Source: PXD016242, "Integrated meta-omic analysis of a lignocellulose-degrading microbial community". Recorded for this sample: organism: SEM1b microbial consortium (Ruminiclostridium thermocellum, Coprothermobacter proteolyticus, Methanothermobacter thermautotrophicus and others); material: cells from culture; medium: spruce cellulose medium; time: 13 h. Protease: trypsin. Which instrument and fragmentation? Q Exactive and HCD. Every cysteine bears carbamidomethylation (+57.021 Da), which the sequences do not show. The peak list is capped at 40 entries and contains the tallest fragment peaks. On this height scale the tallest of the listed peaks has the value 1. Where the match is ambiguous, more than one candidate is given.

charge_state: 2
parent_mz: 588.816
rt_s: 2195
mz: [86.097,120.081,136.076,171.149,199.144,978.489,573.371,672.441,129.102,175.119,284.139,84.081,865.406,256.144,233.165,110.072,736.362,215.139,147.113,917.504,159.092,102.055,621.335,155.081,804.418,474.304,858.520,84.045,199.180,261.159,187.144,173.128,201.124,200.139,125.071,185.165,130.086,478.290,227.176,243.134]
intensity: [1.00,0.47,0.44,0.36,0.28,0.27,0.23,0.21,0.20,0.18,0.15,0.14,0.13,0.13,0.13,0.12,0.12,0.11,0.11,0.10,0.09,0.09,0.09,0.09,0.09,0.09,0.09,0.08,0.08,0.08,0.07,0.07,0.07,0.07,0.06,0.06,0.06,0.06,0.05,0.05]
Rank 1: VVIEN[Deamidated]FLGER (secure)
Elemental formula: C53H85N13O17; Calculated monoisotopic mass: 1175.6186 Da; Explained intensity: 54%; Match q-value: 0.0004; From protein: Large ribosomal subunit protein uL6 (rpl6, O26127); Position in protein: 107-116; Stretches of unproven order: F6-E9
Identified fragments:
  84.045 E-H2O immonium
  86.097 L/I immonium
  102.055 E immonium
  120.081 F immonium
  171.149 a2
  175.119 y1
  199.144 b2
  215.139 internal IE-CO
  233.165 internal FL-CO
  243.134 internal IE
  261.159 internal FL
  621.335 y5
  736.362 y6
  865.406 y7
  978.489 y8